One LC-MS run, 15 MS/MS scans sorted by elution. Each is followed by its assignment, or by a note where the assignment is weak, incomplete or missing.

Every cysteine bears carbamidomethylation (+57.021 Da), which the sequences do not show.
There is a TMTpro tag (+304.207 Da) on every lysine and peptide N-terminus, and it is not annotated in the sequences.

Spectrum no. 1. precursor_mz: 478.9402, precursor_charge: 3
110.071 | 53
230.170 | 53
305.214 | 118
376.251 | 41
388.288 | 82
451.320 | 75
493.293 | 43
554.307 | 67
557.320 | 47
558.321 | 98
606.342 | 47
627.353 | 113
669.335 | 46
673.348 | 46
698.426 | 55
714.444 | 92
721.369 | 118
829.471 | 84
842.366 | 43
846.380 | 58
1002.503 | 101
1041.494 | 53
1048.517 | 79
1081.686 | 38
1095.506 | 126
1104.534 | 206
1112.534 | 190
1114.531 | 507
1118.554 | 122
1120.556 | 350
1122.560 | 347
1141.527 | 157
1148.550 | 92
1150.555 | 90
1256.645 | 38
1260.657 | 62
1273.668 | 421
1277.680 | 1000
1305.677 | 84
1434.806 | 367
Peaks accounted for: no ion series assigned
Putative peptide: none found

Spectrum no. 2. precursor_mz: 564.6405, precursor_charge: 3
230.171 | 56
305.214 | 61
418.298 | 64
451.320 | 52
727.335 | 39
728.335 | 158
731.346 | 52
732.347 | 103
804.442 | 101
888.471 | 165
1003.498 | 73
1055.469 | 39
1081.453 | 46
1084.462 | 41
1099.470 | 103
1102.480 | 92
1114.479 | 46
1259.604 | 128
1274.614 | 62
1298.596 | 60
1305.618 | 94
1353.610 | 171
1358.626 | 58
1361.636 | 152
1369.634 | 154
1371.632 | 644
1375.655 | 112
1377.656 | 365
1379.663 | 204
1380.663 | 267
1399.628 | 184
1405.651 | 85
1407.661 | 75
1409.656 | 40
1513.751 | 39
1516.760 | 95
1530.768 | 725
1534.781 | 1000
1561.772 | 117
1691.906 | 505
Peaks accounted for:
451.320,y1
888.471,y5
1003.498,y6
1274.614,y9
418.298,b1
804.442,b5
1691.906,prec
305.214,cleaved tag
Putative peptide: LAAEDATNEK with a sodium ion in place of a proton (+21.982 Da) (unlocalised), 40%

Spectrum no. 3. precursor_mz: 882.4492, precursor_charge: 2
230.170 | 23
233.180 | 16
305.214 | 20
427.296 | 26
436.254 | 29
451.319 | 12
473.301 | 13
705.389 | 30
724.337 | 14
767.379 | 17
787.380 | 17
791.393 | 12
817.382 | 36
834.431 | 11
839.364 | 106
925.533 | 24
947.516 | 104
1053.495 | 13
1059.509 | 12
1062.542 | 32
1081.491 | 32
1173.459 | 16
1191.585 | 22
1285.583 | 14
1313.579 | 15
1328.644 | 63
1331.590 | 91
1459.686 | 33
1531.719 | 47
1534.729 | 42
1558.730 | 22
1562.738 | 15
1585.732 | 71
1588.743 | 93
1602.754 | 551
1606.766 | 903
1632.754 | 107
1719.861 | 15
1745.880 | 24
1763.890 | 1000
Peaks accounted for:
451.319,y1
834.431,y4
947.516,y5
1062.542,y6
1191.585,y7
1328.644,y8
436.254,b1
817.382,b4
1081.491,b6
1313.579,b8
1053.495,a6
1285.583,a8
1763.890,prec
305.214,cleaved tag
Putative peptide: MHEDIEMTK and a sodium ion in place of a proton (+21.982 Da), position not fixed by the fragments, 40%

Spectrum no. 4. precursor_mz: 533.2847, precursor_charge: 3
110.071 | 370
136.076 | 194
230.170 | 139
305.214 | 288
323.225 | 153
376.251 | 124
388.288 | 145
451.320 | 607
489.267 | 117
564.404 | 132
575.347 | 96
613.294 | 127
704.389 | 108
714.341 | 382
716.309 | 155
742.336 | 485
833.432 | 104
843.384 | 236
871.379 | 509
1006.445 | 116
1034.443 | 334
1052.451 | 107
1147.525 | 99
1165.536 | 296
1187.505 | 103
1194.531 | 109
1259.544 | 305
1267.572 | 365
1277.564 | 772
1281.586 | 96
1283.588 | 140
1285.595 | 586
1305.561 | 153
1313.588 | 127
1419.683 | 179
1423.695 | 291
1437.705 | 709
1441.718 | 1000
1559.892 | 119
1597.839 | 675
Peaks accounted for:
451.320,y1
564.404,y2
376.251,b1
575.347,b3
742.336,b4
871.379,b5
1034.443,b6
1147.525,b7
714.341,a4
843.384,a5
1006.445,a6
1597.839,prec
136.076,immonium Y
305.214,cleaved tag
Putative peptide: AAQEEYIK + a calcium ion in place of two protons (+37.947 Da) (site open), 90%

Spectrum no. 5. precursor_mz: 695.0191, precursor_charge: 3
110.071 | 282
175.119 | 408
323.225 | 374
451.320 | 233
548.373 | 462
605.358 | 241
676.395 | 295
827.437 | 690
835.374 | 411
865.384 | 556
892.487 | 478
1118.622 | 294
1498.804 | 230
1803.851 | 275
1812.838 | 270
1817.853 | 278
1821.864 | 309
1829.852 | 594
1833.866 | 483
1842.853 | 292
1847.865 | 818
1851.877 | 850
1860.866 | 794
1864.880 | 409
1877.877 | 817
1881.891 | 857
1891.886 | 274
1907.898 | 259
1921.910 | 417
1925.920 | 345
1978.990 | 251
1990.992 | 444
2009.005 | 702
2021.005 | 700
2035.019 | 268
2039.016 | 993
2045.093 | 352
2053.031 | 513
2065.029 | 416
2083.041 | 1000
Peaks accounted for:
175.119,y1
827.437,y9
605.358,b3
676.395,b4
2083.041,prec
Putative peptide: QTAASAGLVDAPAPSAASR with a calcium ion in place of two protons (+37.947 Da) (unlocalised), 40%

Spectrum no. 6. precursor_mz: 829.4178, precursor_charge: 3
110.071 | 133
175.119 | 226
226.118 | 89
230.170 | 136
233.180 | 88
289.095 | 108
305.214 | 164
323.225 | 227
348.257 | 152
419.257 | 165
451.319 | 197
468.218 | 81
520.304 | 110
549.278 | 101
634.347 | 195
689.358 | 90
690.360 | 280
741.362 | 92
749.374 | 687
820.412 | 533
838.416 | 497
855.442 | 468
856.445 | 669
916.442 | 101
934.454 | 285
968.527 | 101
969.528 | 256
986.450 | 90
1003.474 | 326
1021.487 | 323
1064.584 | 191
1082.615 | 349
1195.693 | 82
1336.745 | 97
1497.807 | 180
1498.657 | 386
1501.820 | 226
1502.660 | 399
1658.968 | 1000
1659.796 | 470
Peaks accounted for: no ion series assigned
Putative peptide: unassigned

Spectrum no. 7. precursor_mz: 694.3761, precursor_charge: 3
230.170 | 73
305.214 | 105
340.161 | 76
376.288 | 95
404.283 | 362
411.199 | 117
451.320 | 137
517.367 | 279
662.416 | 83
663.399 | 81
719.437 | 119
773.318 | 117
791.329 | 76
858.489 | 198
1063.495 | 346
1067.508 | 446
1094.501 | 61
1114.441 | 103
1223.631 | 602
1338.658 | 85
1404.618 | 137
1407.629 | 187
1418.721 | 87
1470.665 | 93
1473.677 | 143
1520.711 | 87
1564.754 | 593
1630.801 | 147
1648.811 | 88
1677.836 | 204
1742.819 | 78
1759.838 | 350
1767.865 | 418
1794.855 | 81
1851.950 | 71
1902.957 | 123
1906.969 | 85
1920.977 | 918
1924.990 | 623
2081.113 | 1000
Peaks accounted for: no ion series assigned
Putative peptide: no confident match

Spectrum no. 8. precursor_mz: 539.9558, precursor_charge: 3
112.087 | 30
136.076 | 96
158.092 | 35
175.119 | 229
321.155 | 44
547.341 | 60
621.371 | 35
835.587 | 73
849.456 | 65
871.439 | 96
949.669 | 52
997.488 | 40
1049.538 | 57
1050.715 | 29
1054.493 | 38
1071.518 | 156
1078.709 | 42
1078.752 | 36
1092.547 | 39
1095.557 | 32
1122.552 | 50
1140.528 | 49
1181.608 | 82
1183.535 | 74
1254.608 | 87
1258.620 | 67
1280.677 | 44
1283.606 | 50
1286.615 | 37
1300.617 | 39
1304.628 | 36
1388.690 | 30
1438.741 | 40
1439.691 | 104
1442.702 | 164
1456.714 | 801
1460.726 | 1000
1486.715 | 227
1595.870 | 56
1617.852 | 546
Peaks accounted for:
175.119,y1
621.371,y5
849.456,y7
1071.518,y9
547.341,b2
997.488,b6
1181.608,b8
1280.677,b9
158.092,y1-NH3
321.155,y2-NH3
1054.493,y9-NH3
1183.535,y10-NH3
1617.852,prec
112.087,immonium R-NH3
136.076,immonium Y
Putative peptide: LEAENNLAVYR with a sodium ion in place of a proton (+21.982 Da) (unlocalised), 90%
Taxon: Rattus norvegicus

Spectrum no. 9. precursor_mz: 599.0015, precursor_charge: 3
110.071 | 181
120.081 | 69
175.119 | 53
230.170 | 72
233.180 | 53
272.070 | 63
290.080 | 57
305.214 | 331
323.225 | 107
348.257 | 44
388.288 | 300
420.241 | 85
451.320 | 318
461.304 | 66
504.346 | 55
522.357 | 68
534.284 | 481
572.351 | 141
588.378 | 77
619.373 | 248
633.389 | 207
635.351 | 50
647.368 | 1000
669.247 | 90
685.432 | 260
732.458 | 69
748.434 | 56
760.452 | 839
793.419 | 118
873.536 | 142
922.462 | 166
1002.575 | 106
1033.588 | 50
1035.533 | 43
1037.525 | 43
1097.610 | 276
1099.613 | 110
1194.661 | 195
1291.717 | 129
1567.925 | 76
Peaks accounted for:
451.320,y1
522.357,y2
633.389,y3
793.419,y4
922.462,y5
420.241,b1
534.284,b2
647.368,b3
760.452,b4
873.536,b5
1002.575,b6
504.346,y2-H2O
619.373,a3
732.458,a4
272.070,int. CE[Dehydrated]
290.080,int. EC
305.214,cleaved tag
Putative peptide: DNILIECE[Dehydrated]AK, 90%
Error: -0.9 ppm
Taxon: Rattus norvegicus

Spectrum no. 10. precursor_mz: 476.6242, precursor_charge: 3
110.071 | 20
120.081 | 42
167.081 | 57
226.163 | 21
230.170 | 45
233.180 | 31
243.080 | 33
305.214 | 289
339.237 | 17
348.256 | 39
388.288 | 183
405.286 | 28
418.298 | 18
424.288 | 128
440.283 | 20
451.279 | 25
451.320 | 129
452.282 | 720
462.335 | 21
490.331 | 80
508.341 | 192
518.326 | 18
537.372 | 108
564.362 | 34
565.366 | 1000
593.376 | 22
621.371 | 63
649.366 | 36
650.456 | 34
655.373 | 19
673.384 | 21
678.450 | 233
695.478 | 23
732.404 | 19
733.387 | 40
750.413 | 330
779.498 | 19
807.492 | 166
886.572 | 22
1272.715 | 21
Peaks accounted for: no ion series assigned
Putative peptide: no confident match

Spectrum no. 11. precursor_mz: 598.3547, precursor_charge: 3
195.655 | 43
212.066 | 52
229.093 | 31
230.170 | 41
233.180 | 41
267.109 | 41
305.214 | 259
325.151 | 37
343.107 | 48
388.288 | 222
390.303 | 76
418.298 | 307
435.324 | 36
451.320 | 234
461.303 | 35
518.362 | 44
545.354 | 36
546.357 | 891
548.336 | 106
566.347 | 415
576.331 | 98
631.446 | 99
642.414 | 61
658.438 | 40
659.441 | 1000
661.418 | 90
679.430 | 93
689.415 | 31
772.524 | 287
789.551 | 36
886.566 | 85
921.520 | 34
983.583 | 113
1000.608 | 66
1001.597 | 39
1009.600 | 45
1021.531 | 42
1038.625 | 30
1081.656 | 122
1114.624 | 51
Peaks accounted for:
451.320,y1
566.347,y2
679.430,y3
1021.531,y6
418.298,b1
546.357,b2
659.441,b3
772.524,b4
886.566,b5
983.583,b6
1114.624,b7
548.336,y2-H2O
661.418,y3-H2O
642.414,b3-NH3
390.303,a1
518.362,a2
631.446,a3
212.066,int. NN[Ammonia-loss]
325.151,int. INN[Ammonia-loss]
343.107,int. NN[Ammonia-loss]M
305.214,cleaved tag
Putative peptide: IQLINN[Ammonia-loss]MLDK, 65%

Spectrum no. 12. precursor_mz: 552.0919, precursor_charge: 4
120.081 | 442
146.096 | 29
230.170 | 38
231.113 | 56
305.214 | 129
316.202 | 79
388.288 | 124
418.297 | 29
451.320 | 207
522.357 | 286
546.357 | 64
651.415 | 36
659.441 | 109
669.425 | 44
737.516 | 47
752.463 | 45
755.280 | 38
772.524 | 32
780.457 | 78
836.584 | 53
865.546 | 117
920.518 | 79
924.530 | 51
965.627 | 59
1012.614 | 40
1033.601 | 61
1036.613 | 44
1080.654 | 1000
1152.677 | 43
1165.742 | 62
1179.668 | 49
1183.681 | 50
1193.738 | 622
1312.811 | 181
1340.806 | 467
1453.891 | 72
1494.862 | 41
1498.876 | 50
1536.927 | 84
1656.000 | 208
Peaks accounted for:
451.320,y1
522.357,y2
669.425,y3
752.463,y4
865.546,y5
1012.614,y6
737.516,b1
836.584,b2
965.627,b3
1080.654,b4
1193.738,b5
1340.806,b6
1453.891,b7
1536.927,b8
651.415,y3-H2O
1165.742,a5
1312.811,a6
231.113,int. T[Dehydrated]F
120.081,immonium F
305.214,cleaved tag
Putative peptide: KVEDLFLT[Dehydrated]FAK, 90%
Error: -0.3 ppm

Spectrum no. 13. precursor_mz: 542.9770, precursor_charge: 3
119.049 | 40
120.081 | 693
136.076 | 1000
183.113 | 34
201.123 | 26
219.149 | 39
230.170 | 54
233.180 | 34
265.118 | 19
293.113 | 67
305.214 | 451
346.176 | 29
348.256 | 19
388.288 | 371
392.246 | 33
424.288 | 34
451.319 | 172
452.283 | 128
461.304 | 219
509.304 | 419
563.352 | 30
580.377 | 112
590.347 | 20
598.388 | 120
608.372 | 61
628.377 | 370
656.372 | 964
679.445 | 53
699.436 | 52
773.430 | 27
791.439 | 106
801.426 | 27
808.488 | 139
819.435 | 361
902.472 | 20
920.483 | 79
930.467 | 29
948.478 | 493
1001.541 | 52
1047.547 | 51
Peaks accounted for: no ion series assigned
Putative peptide: no reliable match

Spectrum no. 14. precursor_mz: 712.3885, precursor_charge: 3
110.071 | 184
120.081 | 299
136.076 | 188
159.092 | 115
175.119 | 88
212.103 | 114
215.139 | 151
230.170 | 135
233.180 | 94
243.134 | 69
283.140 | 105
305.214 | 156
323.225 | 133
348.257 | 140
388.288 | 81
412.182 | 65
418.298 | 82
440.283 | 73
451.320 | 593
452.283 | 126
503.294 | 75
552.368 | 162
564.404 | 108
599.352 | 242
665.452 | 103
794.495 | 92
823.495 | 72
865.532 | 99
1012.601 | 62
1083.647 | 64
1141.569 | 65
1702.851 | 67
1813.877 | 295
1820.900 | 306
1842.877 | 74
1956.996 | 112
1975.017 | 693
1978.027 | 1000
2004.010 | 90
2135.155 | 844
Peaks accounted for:
451.320,y1
1141.569,b7
2135.155,prec
305.214,cleaved tag
Putative peptide: TLNDELEIIEGMK + a sodium ion in place of a proton (+21.982 Da) (site open), 35%; MYGGQVDERTLEK as its M+1 isotope, 20%
More than one peptide fits the precursor and some of the fragments.

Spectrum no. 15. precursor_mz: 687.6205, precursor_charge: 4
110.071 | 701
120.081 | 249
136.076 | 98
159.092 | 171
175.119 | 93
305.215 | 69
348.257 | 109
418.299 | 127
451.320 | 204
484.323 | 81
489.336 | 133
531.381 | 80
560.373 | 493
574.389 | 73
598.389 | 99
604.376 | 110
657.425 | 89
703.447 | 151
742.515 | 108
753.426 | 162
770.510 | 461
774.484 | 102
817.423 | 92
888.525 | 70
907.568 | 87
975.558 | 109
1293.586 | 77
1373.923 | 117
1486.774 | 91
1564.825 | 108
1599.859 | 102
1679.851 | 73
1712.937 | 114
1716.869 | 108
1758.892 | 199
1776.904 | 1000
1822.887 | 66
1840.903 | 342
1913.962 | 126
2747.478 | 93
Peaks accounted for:
175.119,y1
817.423,y7
1840.903,y16
418.299,b1
489.336,b2
560.373,b3
657.425,b4
770.510,b5
907.568,b6
1486.774,b11
1599.859,b12
1712.937,b13
1822.887,y16-H2O
742.515,a5
2747.478,prec
110.071,immonium H
120.081,immonium F
305.215,cleaved tag
Putative peptide: LAAPIHPDVVMLIAFP[Oxidation]GDILMR with a calcium ion in place of two protons (+37.947 Da) (unlocalised), 50%; LAAPIHPDVVMLIAFPGDILM[Oxidation]R and a calcium ion in place of two protons (+37.947 Da), position not fixed by the fragments, 40%
The doubt is over which residue is modified.

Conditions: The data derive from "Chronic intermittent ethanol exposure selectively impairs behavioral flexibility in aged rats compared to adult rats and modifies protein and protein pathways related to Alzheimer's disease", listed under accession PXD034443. Taxonomy: Rattus norvegicus. Young adult (8 weeks) and aged (70 weeks) rats received ethanol or water by gavage every other day ten times, then were tested for spatial memory and behavioral flexibility. Hippocampal proteomes and phosphoproteomes were compared between ethanol- and water-treated rats within each age group using TMTpro multiplexing, with one plex per age group fractionated into many runs. Recorded for this sample: material: hippocampus; time: aged (70 weeks old at start); tmt mix: ethanol gavage and water gavage rats; fraction: 19. Cleaved with trypsin. The instrument was Q Exactive HF.